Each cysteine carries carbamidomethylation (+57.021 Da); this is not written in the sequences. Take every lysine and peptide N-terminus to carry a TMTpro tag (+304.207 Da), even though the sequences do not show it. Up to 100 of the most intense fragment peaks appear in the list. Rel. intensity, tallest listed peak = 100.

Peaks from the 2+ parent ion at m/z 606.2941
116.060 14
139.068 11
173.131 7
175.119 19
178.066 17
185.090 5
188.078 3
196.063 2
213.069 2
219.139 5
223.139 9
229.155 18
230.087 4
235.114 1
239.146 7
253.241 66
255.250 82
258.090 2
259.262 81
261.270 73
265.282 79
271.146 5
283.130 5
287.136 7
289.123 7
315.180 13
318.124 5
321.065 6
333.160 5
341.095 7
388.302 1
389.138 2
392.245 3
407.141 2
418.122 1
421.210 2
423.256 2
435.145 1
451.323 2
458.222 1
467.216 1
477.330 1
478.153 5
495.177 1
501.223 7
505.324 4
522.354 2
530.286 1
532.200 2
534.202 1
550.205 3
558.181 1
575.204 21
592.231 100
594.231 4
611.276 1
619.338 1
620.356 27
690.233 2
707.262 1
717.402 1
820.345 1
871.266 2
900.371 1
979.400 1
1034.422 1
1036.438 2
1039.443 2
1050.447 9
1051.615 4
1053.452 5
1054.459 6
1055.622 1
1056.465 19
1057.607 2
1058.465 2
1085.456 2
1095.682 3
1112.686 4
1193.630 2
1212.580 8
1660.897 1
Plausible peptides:
#1 SLDPCCR [highly likely]
Mods: only the fixed ones
Formula: C42[13C]7H83N13[15N]2O16S2
Calculated monoisotopic mass: 1210.5759 Da
Backbone bonds with an ion: 5 of 6
Protein match: D-3-phosphoglycerate dehydrogenase (Phgdh, G3HP75)
Neutral mass: 1210.574 Da
Cleavage: one end was not made by the enzyme
Labelled peaks:
* 592.231 = y4
* 620.356 = b3
* 575.204 = y4-NH3
* 175.119 = y1
* 318.124 = y2-NH3
* 478.153 = y3-NH3
* 505.324 = b2
* 392.245 = b1
* 690.233 = y5-NH3
* 418.122 = int. PCC
* 477.330 = a2
* 820.345 = y6
* 495.177 = y3
* 717.402 = b4
* 707.262 = y5

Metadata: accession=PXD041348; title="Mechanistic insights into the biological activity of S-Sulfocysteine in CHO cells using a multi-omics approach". Source species: Cricetulus griseus. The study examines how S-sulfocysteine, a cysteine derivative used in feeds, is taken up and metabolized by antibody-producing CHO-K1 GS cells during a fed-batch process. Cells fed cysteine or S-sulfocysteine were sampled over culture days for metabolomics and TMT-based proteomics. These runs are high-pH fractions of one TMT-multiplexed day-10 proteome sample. Recorded for this sample: run type: fraction series; strain: CHO-K1 GS; material: cells; extract: tryptic peptides, high pH reversed-phase fraction; fraction: fraction 2. Proteins were digested with trypsin. Recorded on timsTOF Pro.